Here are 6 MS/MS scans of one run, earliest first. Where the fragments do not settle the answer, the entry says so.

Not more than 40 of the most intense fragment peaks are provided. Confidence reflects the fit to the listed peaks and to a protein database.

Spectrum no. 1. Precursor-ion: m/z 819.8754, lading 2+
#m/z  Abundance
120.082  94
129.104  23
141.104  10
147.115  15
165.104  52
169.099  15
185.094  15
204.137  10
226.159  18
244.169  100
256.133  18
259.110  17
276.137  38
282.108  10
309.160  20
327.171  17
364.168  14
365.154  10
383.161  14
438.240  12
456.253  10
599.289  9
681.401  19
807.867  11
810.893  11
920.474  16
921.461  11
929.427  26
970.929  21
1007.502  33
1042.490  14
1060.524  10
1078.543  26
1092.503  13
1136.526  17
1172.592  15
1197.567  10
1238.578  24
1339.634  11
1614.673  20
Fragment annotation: 1007.502 y9 | 1078.543 y10 | 1238.578 y11 | 920.474 y8 | 185.094 a2 | 383.161 b4-H2O | 282.108 b3-H2O | 1060.524 y10-H2O
Sequence: DPSTC[Carbamidomethyl]ASTGSVQWSR [highly likely, 90%]
PTMs: carbamidomethylation on C5; Chemical formula: C66H103N21O26S; Calculated monoisotopic mass: 1637.7104 Da; Precursor error: +15.8 ppm

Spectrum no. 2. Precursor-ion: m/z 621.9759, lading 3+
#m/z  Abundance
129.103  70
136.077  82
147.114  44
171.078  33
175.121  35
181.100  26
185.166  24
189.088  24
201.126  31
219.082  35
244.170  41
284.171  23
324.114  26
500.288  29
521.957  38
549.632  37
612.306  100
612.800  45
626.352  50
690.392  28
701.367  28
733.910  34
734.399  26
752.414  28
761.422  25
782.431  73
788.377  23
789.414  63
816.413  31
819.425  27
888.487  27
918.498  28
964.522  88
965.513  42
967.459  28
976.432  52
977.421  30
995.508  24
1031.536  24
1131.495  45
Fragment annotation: 136.077 imm. Y | 789.414 b6 | 976.432 y8 | 626.352 b5 | 175.121 y1 | 500.288 y4 | 701.367 y6 | 888.487 b7 | 761.422 a6
Sequence: RPMLQYVC[Carbamidomethyl]DNSPEVR [highly likely, 90%]
PTMs: carbamidomethylation on C8; Chemical formula: C78H126N24O25S2; Calculated monoisotopic mass: 1862.8767 Da; Precursor error: +15.6 ppm

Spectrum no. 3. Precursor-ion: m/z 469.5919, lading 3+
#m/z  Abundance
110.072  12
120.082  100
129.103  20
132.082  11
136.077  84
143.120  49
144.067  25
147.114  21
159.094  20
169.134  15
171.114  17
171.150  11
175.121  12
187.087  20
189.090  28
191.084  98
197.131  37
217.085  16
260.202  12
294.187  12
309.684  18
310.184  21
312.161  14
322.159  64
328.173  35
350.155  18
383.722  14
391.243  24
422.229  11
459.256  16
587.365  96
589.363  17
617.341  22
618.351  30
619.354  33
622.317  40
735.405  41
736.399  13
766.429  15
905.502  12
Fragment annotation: 120.082 imm. F | 136.077 imm. Y | 735.405 y5 | 622.317 y4 | 189.090 a2 | 459.256 y3 | 217.085 b2 | 312.161 b3-H2O | 905.502 y7 | 110.072 imm. H | 175.121 y1
Sequence: DTLATGIIYFHR [highly likely, 85%]
PTMs: none; Chemical formula: C65H99N17O18; Calculated monoisotopic mass: 1405.7354 Da; Precursor error: +13.1 ppm

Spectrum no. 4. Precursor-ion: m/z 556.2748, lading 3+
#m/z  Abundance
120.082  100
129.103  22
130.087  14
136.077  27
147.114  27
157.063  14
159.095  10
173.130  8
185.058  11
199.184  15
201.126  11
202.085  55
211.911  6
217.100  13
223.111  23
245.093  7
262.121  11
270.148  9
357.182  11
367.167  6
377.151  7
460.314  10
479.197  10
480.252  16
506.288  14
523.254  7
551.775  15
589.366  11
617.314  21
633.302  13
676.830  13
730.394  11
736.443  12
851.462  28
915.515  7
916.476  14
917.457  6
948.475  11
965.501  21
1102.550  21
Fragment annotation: 120.082 imm. F | 202.085 b2 | 147.114 y1 | 136.077 imm. Y | 129.103 y1-H2O | 1102.550 y9 | 617.314 y5 | 480.252 y4 | 551.775 y9 2+ | 130.087 y1-NH3 | 916.476 y7 | 633.302 y10 2+ | 676.830 y11 2+ | 357.182 y6-NH3 2+ | 185.058 b2-NH3 | 730.394 y6 | 201.126 int(LS) | 159.095 imm. W | 173.130 int(LS-CO)
Sequence: SNLSYGEWLHGFEK [almost certain, 99%]
PTMs: none; Chemical formula: C77H107N19O23; Calculated monoisotopic mass: 1665.7787 Da; Precursor error: +14.3 ppm

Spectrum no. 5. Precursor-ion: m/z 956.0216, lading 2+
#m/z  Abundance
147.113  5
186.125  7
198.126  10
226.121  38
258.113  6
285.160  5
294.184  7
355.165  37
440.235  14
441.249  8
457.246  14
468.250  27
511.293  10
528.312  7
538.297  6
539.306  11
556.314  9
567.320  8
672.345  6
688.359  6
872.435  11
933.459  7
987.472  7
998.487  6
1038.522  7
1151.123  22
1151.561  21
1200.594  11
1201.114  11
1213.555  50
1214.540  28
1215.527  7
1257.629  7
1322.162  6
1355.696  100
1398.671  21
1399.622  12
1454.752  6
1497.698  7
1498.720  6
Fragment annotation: 1355.696 y12 | 457.246 b5 | 556.314 b6 | 538.297 b6-H2O | 688.359 y6 | 285.160 int(GLN)
Sequence: TGLNAVPSQILEGQWAAR [about even, 40%]

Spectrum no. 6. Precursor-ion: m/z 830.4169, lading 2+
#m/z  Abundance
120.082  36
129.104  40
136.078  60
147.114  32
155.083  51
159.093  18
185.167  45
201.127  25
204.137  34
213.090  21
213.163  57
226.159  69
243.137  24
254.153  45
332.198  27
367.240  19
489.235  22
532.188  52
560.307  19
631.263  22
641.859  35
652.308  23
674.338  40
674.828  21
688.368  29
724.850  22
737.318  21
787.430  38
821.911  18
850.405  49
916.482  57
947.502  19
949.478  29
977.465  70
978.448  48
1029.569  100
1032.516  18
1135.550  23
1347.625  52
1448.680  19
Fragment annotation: 1029.569 y9 | 916.482 y8 | 532.188 b5 | 254.153 int(PGV) | 129.104 y1-H2O | 787.430 y7 | 120.082 imm. F | 641.859 y12 2+ | 204.137 y2 | 147.114 y1 | 688.368 y6 | 332.198 y3 | 631.263 b6 | 367.240 int(PGVI) | 560.307 y5 | 821.911 prec-NH3 2+
Sequence: C[Pyro-carbamidomethyl]FSPGVIEVQEVQGK [more likely than not, 70%]

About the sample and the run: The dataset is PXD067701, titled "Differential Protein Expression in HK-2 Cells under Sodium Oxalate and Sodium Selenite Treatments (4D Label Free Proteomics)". Species: Homo sapiens. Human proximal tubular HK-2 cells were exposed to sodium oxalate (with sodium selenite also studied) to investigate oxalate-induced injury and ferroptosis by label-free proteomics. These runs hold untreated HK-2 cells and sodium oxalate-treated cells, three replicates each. Recorded for this sample: strain: HK-2; material: cells. Enzymatic digestion was performed using trypsin. Note that the data were acquired on Q Exactive with HCD fragmentation.